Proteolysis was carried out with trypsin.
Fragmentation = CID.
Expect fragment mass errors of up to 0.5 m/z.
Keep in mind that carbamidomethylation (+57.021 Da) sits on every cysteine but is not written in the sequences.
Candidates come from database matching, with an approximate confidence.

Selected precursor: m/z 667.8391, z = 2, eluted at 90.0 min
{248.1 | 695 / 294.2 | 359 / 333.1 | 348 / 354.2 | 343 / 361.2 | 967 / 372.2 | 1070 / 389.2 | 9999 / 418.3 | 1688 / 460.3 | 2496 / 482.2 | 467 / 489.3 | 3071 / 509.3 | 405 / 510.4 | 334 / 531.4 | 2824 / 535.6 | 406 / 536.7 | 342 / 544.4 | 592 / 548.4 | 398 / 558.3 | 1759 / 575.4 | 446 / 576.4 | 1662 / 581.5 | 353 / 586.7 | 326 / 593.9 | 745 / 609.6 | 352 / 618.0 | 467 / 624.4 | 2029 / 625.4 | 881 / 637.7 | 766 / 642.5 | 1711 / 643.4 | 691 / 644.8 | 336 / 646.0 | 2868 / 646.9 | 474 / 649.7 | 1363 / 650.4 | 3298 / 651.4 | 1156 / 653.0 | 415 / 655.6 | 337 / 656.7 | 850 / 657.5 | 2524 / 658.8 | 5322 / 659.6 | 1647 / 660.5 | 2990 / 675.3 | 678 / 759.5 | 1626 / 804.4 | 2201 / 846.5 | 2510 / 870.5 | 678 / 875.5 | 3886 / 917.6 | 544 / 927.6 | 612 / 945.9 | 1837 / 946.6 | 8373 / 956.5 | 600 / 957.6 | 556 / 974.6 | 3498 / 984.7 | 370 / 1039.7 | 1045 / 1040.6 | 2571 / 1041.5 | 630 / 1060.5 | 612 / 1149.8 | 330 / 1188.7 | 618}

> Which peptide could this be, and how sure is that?
[+43.0058]-GFIGASVEAANQK
Assignment confidence: 0.90

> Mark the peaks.
389.2 (y3), 460.3 (y4), 531.4 (y5), 660.5 (y6), 759.5 (y7), 846.5 (y8), 917.6 (y9), 974.6 (y10), 544.4 (y11++), 618.0 (y12++), 248.1 (b2), 361.2 (b3), 418.3 (b4), 489.3 (b5), 576.4 (b6), 675.3 (b7), 804.4 (b8), 875.5 (b9), 946.6 (b10), 1060.5 (b11), 1188.7 (b12), 372.2 (y3-NH3), 642.5 (y6-H2O), 956.5 (y10-H2O), 558.3 (b6-H2O), 657.5 (b7-H2O), 548.4 (a6), 658.8 (prec-H2O++)

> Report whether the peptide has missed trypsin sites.
None were missed.